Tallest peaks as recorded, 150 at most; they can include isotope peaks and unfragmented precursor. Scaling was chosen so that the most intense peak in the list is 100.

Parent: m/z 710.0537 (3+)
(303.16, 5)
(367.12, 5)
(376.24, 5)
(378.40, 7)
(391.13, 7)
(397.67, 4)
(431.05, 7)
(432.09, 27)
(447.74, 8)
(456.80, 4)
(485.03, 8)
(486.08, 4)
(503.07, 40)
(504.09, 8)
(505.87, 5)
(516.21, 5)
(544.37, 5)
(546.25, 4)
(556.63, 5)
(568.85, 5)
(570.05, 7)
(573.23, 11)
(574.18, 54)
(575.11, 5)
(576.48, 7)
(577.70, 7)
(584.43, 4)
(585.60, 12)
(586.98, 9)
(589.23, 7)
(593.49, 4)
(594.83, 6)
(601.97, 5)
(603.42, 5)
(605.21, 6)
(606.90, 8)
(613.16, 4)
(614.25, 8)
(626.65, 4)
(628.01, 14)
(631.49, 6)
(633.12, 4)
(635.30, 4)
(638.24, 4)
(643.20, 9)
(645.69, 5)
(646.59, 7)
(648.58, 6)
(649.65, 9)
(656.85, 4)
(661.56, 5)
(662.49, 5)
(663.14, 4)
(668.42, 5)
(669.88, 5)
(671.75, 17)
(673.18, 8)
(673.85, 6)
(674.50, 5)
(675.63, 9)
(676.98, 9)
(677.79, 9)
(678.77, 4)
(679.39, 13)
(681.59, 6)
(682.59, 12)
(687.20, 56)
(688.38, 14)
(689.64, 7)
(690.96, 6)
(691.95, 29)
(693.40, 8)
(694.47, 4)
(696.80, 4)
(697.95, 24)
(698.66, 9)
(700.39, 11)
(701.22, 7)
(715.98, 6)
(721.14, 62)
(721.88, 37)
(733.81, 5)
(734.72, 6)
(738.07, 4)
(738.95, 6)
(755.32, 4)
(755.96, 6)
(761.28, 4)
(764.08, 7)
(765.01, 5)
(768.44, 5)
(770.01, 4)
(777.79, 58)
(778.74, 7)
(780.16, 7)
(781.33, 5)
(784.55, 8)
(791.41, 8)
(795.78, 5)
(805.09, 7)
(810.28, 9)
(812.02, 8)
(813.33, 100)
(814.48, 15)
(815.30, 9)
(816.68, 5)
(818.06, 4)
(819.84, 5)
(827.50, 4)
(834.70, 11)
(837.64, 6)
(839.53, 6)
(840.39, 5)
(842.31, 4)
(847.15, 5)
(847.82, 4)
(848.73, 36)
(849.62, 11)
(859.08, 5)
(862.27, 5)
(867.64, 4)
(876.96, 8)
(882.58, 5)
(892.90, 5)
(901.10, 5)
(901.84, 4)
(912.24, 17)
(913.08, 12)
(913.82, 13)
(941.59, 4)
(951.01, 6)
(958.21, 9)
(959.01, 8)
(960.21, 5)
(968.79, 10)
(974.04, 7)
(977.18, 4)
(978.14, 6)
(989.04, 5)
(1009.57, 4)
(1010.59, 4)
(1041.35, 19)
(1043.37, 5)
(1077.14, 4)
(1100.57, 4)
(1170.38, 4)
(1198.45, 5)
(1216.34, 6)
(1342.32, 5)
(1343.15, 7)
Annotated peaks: y3 432.09, y4-H2O 485.03, y4 503.07, y4 13C 504.09, y5 574.18, y5 13C 575.11, b8^2 585.60, b10^2 671.75, y6 687.20, y6 13C 688.38, b11^2 721.14, b12^2 777.79, b13^2 813.33, b14^2 848.73, b15^2 913.82, y9 958.21, b7 1041.35, y11 1216.34
Candidates:
- [TMT6plex]-LQLQSIEEGDVLAAEQR | 99%
Mods: a TMT 6/10/11-plex tag on the N-terminus
Theoretical neutral mass: 2127.1375 Da
Explained intensity: 38%
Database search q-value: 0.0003
Neutral mass: 2127.139 Da
Order not shown by the fragments: L1-I6, G9-D10, Q16-R17

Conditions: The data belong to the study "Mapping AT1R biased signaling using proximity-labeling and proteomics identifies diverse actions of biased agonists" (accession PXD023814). The biological material was derived from Homo sapiens. Sample conditions: material: cells (streptavidin-enriched proximity-labeled proteins); genotype: doxycycline-inducible AT1R-APEX overexpression; extract: biotin-streptavidin enrichment; method: TMT multiplexed labeling, Orbitrap. Digestion of the proteins employed trypsin. Fragmentation mode: CID. Fragments were measured at unit resolution, so match them within 0.5 m/z.